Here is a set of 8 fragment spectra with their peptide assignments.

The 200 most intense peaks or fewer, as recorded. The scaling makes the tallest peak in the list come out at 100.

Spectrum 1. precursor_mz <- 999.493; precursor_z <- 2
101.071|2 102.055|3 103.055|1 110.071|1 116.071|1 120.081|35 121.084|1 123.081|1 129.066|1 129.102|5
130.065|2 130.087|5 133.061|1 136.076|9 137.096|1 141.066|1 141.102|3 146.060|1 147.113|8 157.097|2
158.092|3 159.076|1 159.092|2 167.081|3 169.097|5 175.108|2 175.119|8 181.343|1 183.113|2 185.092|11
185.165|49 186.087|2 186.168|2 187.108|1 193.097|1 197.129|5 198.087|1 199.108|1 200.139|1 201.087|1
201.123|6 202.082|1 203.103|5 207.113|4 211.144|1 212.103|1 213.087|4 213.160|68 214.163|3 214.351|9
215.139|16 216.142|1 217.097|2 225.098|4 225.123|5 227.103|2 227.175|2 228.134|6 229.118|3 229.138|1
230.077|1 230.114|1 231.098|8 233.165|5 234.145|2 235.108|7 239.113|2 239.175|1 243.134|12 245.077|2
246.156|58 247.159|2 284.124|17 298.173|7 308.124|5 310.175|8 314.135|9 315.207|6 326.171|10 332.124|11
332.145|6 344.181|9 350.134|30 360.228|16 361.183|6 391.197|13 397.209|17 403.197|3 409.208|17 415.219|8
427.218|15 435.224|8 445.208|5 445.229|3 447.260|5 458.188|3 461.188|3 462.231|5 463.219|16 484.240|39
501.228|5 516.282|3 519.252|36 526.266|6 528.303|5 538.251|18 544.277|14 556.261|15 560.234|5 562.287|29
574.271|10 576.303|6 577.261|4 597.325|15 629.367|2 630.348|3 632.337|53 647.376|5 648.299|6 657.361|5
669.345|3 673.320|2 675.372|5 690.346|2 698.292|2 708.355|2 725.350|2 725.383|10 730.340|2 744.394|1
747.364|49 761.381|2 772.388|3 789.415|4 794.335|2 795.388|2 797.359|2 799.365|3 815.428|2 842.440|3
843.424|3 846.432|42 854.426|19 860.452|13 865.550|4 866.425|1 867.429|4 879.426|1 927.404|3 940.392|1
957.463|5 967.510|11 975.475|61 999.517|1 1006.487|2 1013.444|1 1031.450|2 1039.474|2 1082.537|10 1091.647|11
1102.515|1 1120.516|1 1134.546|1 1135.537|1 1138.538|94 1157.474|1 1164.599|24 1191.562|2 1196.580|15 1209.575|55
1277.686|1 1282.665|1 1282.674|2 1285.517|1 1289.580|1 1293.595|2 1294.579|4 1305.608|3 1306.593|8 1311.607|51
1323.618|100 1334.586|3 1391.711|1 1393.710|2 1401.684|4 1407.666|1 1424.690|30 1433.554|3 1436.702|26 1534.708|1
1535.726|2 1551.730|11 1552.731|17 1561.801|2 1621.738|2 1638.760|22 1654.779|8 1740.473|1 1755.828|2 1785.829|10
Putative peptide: VLFSDINAYEVDLGTDAR
Reliability: near certain, 99%
Annotated peaks:
175.119 y1
246.156 y2
361.183 y3
462.231 y4
519.252 y5
632.337 y6
747.364 y7
846.432 y8
975.475 y9
1138.538 y10
1209.575 y11
1323.618 y12
1436.702 y13
1551.730 y14
1638.760 y15
1785.829 y16
213.160 b2
360.228 b3
447.260 b4
562.287 b5
675.372 b6
789.415 b7
860.452 b8
158.092 y1-NH3
445.208 y4-NH3
730.340 y7-NH3
957.463 y9-H2O
1191.562 y11-H2O
1305.608 y12-H2O
1306.593 y12-NH3
1534.708 y14-NH3
1621.738 y15-NH3
544.277 b5-H2O
657.361 b6-H2O
772.388 b7-NH3
842.440 b8-H2O
843.424 b8-NH3
1006.487 b9-NH3
1134.546 b10-H2O
1135.537 b10-NH3
185.165 a2
647.376 a6
141.066 internal GT-H2O
159.076 internal GT
186.087 internal NA
200.139 internal IN-CO
201.123 internal DI-CO
207.113 internal FS-CO
217.097 internal FS-H2O
228.134 internal IN
229.118 internal DI
235.108 internal FS
332.124 internal FSD-H2O
350.134 internal FSD
463.219 internal LFSD
102.055 imm E
120.081 imm F
136.076 imm Y
121.084 imm F isotope
186.168 a2 isotope
214.163 b2 isotope
229.138 internal IN isotope
247.159 y2 isotope
1552.731 y14 isotope

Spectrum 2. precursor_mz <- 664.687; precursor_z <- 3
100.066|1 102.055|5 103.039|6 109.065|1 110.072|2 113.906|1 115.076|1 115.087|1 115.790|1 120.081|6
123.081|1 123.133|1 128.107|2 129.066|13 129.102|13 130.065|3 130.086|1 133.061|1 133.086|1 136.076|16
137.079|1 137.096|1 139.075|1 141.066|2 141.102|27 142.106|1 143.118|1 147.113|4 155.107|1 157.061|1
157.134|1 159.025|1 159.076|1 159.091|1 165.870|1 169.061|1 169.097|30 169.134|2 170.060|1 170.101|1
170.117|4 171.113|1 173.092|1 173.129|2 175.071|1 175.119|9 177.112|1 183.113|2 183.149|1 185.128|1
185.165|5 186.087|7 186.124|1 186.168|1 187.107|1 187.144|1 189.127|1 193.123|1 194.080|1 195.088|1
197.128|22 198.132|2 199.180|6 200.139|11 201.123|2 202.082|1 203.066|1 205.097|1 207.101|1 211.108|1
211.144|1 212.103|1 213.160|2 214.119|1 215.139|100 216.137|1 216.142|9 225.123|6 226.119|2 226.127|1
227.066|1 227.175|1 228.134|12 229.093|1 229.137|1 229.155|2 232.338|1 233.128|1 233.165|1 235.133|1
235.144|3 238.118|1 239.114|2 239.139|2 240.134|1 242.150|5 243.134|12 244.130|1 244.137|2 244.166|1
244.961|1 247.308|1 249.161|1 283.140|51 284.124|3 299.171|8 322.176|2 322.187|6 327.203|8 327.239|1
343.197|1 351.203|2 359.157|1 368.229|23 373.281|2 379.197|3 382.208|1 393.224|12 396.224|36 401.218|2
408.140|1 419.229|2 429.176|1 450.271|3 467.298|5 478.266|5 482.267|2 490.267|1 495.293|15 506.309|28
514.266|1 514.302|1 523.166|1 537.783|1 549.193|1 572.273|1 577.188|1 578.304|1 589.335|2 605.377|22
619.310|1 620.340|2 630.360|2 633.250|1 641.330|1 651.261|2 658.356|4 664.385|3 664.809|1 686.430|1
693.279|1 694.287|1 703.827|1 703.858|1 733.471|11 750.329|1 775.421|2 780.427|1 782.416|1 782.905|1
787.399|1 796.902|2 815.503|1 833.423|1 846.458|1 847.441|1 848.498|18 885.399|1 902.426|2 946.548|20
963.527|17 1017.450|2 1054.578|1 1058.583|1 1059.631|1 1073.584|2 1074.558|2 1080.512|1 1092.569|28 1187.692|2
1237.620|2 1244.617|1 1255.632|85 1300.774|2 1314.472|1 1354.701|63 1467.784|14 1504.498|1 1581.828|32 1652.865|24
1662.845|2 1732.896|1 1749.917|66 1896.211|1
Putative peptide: EIPANIVYEDDKVLAFR
Reliability: near certain, 99%
Annotated peaks:
175.119 y1
322.187 y2
393.224 y3
506.309 y4
605.377 y5
733.471 y6
848.498 y7
963.527 y8
482.267 y8^2+
1092.569 y9
1255.632 y10
1354.701 y11
1467.784 y12
1581.828 y13
1652.865 y14
1749.917 y15
243.134 b2
1074.558 y9-H2O
537.783 y9-H2O^2+
1237.620 y10-H2O
619.310 y10-H2O^2+
782.416 y13-H2O^2+
782.905 y13-NH3^2+
1732.896 y15-NH3
225.123 b2-H2O
322.176 b3-H2O
620.340 b6-H2O
102.055 a1
215.139 a2
141.102 internal PA-CO
157.134 internal LA-CO
169.097 internal PA
183.149 internal IP-CO
185.128 internal LA
185.165 internal IV-CO
186.087 internal AN
200.139 internal NI-CO
211.144 internal IP
213.160 internal IV
228.134 internal NI
244.130 internal DK
283.140 internal PAN
299.171 internal ANI
327.203 internal NIV
343.197 internal DKV
359.157 internal DDK
396.224 internal IPAN
408.140 internal YED
490.267 internal NIVY
495.293 internal PANIV
523.166 internal YEDD
658.356 internal PANIVY
120.081 imm F
136.076 imm Y
137.079 imm Y isotope
142.106 internal PA-CO isotope
170.101 internal PA isotope
186.168 internal IV-CO isotope
216.142 a2 isotope
226.127 b2-H2O isotope
229.137 internal NI isotope
244.137 b2 isotope

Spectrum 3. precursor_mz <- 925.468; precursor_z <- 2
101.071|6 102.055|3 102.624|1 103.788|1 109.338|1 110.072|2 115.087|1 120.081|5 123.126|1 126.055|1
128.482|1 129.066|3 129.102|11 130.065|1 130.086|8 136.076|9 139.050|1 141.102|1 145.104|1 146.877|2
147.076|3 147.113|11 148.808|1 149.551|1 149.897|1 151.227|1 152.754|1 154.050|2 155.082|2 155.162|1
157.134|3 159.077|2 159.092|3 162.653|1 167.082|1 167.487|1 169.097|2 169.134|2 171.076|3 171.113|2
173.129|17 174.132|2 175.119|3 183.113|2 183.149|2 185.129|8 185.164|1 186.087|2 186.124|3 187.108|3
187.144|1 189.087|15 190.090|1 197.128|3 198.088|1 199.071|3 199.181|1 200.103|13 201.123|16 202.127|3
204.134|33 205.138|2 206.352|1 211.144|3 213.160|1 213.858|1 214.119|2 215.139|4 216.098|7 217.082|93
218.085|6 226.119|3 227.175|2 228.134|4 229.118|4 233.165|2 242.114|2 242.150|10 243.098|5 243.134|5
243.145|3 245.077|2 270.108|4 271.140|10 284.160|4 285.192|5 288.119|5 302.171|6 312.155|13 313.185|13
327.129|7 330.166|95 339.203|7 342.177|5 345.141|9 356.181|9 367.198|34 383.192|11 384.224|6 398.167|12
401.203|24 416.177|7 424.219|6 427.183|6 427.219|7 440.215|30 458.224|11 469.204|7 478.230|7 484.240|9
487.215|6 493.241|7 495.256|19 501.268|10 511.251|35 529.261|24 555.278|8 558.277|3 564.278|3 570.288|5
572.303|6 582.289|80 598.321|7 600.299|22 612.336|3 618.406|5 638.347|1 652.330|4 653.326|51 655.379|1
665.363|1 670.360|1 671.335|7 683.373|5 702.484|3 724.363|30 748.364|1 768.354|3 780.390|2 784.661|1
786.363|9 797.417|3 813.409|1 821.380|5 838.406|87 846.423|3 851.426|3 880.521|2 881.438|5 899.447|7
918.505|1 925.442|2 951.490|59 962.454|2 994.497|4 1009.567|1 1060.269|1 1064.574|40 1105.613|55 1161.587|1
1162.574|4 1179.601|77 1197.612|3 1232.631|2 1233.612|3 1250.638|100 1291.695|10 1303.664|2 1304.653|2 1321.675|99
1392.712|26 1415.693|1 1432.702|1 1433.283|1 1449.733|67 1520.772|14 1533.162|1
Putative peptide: SELAGAAADLLNAASQYGK
Reliability: near certain, 99%
Annotated peaks:
147.113 y1
204.134 y2
367.198 y3
495.256 y4
582.289 y5
653.326 y6
724.363 y7
838.406 y8
951.490 y9
1064.574 y10
1179.601 y11
1250.638 y12
1321.675 y13
1392.712 y14
1449.733 y15
1520.772 y16
217.082 b2
330.166 b3
401.203 b4
458.224 b5
529.261 b6
600.299 b7
671.335 b8
786.363 b9
899.447 b10
1197.612 b13
129.102 y1-H2O
130.086 y1-NH3
186.124 y2-H2O
187.108 y2-NH3
478.230 y4-NH3
564.278 y5-H2O
821.380 y8-NH3
1161.587 y11-H2O
1162.574 y11-NH3
1232.631 y12-H2O
1233.612 y12-NH3
1303.664 y13-H2O
652.330 y13-H2O^2+
1432.702 y15-NH3
199.071 b2-H2O
312.155 b3-H2O
383.192 b4-H2O
440.215 b5-H2O
511.251 b6-H2O
768.354 b9-H2O
881.438 b10-H2O
189.087 a2
302.171 a3
501.268 a6
572.303 a7
129.066 internal AG
157.134 internal LA-CO
159.077 internal AS
185.129 internal LA
186.087 internal NA
198.088 internal SQ-H2O
199.181 internal LL-CO
200.103 internal AGA
201.123 internal DL-CO
214.119 internal AAA
215.139 internal EL-CO
216.098 internal SQ
227.175 internal LL
228.134 internal LN
229.118 internal DL
242.150 internal LAG
243.134 internal EL
271.140 internal AGAA
313.185 internal LAGA
101.071 imm Q
102.055 imm E
136.076 imm Y
190.090 a2 isotope
202.127 internal DL-CO isotope
205.138 y2 isotope
218.085 b2 isotope

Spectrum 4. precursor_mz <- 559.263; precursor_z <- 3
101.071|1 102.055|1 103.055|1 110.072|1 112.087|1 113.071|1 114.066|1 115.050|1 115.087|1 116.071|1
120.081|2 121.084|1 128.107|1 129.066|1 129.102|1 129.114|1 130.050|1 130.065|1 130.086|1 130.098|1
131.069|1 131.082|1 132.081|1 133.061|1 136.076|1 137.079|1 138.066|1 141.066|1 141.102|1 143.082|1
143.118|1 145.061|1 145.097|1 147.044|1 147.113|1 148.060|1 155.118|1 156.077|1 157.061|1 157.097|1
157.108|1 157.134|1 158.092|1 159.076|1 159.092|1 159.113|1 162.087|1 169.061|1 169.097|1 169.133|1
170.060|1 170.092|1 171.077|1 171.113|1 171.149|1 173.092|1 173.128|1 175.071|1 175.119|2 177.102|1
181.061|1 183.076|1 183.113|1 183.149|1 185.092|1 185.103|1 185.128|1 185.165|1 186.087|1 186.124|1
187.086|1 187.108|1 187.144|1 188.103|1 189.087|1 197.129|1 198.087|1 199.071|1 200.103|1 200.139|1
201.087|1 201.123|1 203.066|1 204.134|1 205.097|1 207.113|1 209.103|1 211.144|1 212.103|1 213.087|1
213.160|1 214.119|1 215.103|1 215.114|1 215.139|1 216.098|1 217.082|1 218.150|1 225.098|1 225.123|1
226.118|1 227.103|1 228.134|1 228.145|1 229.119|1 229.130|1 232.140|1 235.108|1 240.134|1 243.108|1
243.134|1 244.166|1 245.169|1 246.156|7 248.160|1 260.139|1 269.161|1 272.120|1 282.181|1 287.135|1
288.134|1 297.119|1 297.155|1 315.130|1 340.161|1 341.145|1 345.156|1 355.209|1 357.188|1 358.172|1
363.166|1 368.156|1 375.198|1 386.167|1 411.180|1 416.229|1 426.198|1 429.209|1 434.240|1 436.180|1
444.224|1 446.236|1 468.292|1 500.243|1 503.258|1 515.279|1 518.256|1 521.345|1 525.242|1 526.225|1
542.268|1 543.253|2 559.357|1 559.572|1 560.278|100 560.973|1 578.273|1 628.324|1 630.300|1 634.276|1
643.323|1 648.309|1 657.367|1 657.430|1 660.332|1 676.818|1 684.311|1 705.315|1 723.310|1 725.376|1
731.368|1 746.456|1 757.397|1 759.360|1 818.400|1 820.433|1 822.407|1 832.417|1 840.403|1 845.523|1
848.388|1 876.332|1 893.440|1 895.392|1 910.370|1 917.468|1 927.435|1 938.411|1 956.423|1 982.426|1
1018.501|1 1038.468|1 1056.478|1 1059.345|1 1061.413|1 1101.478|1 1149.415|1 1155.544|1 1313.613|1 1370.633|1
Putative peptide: ASFGGTVESDPC(+57.02)LHAK
Reliability: near certain, 99%
Annotated peaks:
147.113 y1
218.150 y2
355.209 y3
468.292 y4
628.324 y5
725.376 y6
840.403 y7
927.435 y8
1056.478 y9
1155.544 y10
578.273 y10^2+
1313.613 y12
1370.633 y13
759.360 y14^2+
159.076 b2
363.166 b4
129.102 y1-H2O
130.086 y1-NH3
200.139 y2-H2O
201.123 y2-NH3
1038.468 y9-H2O
648.309 y12-H2O^2+
676.818 y13-H2O^2+
141.066 b2-H2O
288.134 b3-H2O
345.156 b4-H2O
131.082 a2
198.087 internal GGT-H2O
216.098 internal GGT
411.180 internal C(+57.02)LH
102.055 imm E
110.072 imm H
120.081 imm F
121.084 imm F isotope

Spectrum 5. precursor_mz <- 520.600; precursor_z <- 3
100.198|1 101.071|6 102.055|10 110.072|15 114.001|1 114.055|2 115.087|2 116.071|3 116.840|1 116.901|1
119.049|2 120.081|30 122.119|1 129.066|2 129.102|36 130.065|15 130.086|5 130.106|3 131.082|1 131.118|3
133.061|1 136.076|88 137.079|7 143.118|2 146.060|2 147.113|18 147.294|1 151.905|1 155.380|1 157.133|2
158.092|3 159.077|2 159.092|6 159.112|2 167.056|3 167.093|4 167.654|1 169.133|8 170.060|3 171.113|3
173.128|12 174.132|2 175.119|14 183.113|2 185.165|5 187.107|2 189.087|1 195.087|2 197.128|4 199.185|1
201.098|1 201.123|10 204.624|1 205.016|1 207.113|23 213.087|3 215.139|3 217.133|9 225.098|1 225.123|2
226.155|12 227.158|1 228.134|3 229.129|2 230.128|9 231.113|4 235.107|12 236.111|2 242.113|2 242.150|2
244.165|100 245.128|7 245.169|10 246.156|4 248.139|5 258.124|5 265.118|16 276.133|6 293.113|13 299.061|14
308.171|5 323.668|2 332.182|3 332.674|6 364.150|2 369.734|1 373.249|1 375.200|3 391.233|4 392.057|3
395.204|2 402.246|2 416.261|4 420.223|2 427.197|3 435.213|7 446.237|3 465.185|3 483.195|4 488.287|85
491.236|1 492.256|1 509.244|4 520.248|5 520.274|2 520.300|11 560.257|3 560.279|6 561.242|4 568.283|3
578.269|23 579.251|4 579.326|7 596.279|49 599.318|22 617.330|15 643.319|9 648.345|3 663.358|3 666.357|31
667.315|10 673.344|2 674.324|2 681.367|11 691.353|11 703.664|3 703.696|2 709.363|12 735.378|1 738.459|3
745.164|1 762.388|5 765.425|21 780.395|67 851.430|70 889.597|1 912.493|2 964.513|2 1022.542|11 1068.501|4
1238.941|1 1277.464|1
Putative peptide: LGHSNSLAYEPFPK
Reliability: near certain, 99%
Annotated peaks:
147.113 y1
244.165 y2
391.233 y3
488.287 y4
617.330 y5
851.430 y7
964.513 y8
171.113 b2
308.171 b3
395.204 b4
509.244 b5
596.279 b6
709.363 b7
780.395 b8
129.102 y1-H2O
130.086 y1-NH3
226.155 y2-H2O
599.318 y5-H2O
491.236 b5-H2O
578.269 b6-H2O
579.251 b6-NH3
691.353 b7-H2O
762.388 b8-H2O
143.118 a2
568.283 a6
681.367 a7
167.093 internal GH-CO
173.128 internal SL-CO
183.113 internal SL-H2O
195.087 internal GH
201.123 internal SL
207.113 internal AY-CO
217.133 internal PF-CO
225.098 internal HS
235.107 internal AY
245.128 internal PF
265.118 internal YE-CO
293.113 internal YE
364.150 internal AYE
102.055 imm E
110.072 imm H
120.081 imm F
136.076 imm Y
130.106 y1-H2O isotope
137.079 imm Y isotope
174.132 internal SL-CO isotope
227.158 y2-H2O isotope
236.111 internal AY isotope
245.169 y2 isotope

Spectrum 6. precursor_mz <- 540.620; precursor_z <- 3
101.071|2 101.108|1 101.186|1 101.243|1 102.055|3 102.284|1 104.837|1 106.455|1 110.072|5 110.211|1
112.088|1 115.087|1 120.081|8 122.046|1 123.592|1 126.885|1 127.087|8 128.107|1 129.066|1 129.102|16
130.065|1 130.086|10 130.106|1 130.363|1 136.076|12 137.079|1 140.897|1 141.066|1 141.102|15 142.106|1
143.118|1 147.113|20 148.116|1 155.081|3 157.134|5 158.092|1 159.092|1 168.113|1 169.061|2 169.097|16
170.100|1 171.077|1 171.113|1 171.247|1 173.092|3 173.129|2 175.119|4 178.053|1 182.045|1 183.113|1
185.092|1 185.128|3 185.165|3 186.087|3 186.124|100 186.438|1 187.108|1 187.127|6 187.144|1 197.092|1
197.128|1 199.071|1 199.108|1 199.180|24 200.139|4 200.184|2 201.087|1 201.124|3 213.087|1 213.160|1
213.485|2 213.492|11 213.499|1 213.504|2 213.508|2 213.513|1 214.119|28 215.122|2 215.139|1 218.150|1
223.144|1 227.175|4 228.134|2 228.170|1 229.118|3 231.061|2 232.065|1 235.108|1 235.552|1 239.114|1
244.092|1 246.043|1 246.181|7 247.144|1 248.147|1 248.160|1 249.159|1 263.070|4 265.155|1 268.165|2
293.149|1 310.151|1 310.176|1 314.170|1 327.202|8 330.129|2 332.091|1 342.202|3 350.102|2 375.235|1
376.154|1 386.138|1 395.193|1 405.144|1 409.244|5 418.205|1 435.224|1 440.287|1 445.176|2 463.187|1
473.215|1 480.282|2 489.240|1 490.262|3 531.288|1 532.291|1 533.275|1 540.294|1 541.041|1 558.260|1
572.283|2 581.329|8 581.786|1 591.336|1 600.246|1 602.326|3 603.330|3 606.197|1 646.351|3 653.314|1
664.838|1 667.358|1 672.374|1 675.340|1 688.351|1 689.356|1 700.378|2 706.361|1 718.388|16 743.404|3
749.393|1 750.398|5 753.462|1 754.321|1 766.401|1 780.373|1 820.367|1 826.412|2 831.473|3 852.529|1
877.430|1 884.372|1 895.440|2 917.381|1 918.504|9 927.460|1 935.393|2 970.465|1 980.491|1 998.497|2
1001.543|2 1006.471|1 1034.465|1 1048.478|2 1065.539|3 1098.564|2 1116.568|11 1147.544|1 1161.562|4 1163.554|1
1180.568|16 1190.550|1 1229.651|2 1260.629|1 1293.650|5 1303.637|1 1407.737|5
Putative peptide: NVLIDM(+15.99)SIHTAYVK
Reliability: near certain, 99%
Annotated peaks:
147.113 y1
246.181 y2
123.592 y2^2+
409.244 y3
480.282 y4
581.329 y5
718.388 y6
831.473 y7
918.504 y8
1065.539 y9
533.275 y9^2+
1180.568 y10
1293.650 y11
214.119 b2
327.202 b3
440.287 b4
129.102 y1-H2O
130.086 y1-NH3
228.170 y2-H2O
700.378 y6-H2O
1001.543 y9-CH4SO
1116.568 y10-CH4SO
581.786 y10-H2O^2+
1229.651 y11-CH4SO
197.092 b2-NH3
310.176 b3-NH3
186.124 a2
155.081 internal TA-H2O
173.092 internal TA
173.129 internal SI-CO
183.113 internal SI-H2O
185.165 internal VL-CO
199.180 internal LI-CO
201.124 internal SI
213.160 internal VL
227.175 internal LI
229.118 internal ID
235.108 internal AY
239.114 internal HT
263.070 internal DM(+15.99)
310.151 internal HTA
332.091 internal DM(+15.99)S-H2O
342.202 internal LID
350.102 internal DM(+15.99)S
376.154 internal IDM(+15.99)
435.224 internal TAYV
463.187 internal IDM(+15.99)S
473.215 internal HTAY
489.240 internal LIDM(+15.99)
101.108 imm K
110.072 imm H
136.076 imm Y
130.106 y1-H2O isotope
137.079 imm Y isotope
148.116 y1 isotope
187.127 a2 isotope
200.184 internal LI-CO isotope
215.122 b2 isotope

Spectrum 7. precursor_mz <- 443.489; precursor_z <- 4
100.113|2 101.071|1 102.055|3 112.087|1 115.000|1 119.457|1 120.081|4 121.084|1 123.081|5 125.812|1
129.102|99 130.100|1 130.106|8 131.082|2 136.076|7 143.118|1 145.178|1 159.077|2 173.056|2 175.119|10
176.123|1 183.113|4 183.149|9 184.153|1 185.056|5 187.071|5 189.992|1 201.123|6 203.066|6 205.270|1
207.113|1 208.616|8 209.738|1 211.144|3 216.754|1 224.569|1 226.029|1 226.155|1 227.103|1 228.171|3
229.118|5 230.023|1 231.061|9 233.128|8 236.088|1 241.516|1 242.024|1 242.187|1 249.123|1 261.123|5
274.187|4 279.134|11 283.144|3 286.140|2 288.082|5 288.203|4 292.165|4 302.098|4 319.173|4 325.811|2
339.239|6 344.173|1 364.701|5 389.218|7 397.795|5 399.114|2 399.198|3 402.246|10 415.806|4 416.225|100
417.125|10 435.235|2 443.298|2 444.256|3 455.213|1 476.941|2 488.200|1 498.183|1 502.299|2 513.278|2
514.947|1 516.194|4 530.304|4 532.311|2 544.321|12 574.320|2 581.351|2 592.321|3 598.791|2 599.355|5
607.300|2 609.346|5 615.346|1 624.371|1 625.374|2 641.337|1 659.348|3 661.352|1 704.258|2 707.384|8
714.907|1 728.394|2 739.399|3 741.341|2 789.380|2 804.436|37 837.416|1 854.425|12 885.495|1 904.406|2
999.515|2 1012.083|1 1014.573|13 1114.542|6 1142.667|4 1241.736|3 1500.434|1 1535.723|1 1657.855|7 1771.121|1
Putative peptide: IDDGEVKPIPYKPGSR
Reliability: near certain, 99%
Annotated peaks:
175.119 y1
319.173 y3
416.225 y4
208.616 y4^2+
544.321 y5
707.384 y6
804.436 y7
1014.573 y9
1142.667 y10
1241.736 y11
514.947 y14^3+
1657.855 y15
229.118 b2
854.425 b8
399.198 y4-NH3
201.123 a2
159.077 internal GE-CO
173.056 internal DG
183.149 internal PI-CO
187.071 internal GE
203.066 internal DD-CO
211.144 internal PI
226.155 internal KP
228.171 internal VK
231.061 internal DD
233.128 internal PY-CO
261.123 internal PY
286.140 internal GEV
288.082 internal DDG
292.165 internal YK
302.098 internal DGE
339.239 internal KPI
389.218 internal PYK
417.125 internal DDGE
502.299 internal IPYK
599.355 internal PIPYK
102.055 imm E
112.087 imm R-NH3
136.076 imm Y
176.123 y1 isotope
184.153 internal PI-CO isotope

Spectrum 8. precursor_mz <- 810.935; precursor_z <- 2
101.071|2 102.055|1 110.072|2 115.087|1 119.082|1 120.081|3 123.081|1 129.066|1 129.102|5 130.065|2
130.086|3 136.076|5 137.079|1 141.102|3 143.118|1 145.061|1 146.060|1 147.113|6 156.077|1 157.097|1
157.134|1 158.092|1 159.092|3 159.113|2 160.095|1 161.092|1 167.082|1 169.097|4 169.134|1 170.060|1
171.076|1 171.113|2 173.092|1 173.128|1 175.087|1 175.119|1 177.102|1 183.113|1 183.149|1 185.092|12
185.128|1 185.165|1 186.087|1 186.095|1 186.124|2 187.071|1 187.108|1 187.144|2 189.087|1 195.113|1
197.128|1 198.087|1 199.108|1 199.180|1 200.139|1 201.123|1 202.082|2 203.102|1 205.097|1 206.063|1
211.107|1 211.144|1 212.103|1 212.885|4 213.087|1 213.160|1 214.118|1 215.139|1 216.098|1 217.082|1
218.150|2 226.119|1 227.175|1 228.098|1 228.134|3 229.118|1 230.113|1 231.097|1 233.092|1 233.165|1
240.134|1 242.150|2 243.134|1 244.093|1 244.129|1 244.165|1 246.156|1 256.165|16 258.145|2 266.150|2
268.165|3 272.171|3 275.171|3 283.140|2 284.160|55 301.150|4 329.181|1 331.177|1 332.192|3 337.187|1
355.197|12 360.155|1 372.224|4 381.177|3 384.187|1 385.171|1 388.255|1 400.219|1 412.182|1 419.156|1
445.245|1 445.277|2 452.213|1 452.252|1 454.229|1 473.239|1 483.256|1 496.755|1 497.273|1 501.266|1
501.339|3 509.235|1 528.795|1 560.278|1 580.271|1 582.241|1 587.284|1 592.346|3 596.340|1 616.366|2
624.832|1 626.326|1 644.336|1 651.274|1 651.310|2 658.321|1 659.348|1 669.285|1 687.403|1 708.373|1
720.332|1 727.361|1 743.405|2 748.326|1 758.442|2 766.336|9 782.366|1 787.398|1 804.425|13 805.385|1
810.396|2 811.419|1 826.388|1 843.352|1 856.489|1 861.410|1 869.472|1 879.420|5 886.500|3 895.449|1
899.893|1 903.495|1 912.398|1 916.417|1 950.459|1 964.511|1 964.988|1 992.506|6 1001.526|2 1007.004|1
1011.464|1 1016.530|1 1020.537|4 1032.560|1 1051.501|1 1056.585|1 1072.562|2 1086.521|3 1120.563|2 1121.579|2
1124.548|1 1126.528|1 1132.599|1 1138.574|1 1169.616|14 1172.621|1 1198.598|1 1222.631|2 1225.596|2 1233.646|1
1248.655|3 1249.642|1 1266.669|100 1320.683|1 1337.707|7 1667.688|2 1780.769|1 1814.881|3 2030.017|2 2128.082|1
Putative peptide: (+42.01)-AAVAPPADQAADLLQK
Reliability: near certain, 99%
Annotated peaks:
147.113 y1
275.171 y2
388.255 y3
501.339 y4
616.366 y5
687.403 y6
758.442 y7
886.500 y8
1001.526 y9
501.266 y9^2+
1072.562 y10
1169.616 y11
1266.669 y12
1337.707 y13
185.092 b2
284.160 b3
355.197 b4
452.252 b5
129.102 y1-H2O
130.086 y1-NH3
258.145 y2-NH3
869.472 y8-NH3
1248.655 y12-H2O
1249.642 y12-NH3
624.832 y12-H2O^2+
1320.683 y13-NH3
167.082 b2-H2O
266.150 b3-H2O
337.187 b4-H2O
157.097 a2
256.165 a3
141.102 internal AP-CO
143.118 internal AV-CO
169.097 internal AP
171.113 internal AV
187.071 internal AD
195.113 internal PP
199.180 internal LL-CO
201.123 internal DL-CO
216.098 internal DQ-CO
227.175 internal LL
229.118 internal DL
242.150 internal LQ
244.093 internal DQ
268.165 internal VAP
381.177 internal PPAD
412.182 internal PADQ
509.235 internal PPADQ
580.271 internal PPADQA
101.071 imm Q

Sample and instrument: Taxonomy: Nicotiana benthamiana. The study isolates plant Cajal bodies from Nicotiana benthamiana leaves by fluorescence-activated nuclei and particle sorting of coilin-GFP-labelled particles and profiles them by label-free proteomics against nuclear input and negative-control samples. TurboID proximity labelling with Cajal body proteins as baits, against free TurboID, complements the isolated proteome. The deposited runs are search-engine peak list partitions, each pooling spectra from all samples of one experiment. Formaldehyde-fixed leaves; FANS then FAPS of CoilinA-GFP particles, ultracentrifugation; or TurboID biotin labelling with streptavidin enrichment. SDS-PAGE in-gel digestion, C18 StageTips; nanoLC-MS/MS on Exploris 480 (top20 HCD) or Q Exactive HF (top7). Proteins were cut into peptides with trypsin. Fragments with a clear isotope pattern were recalculated as singly charged ions.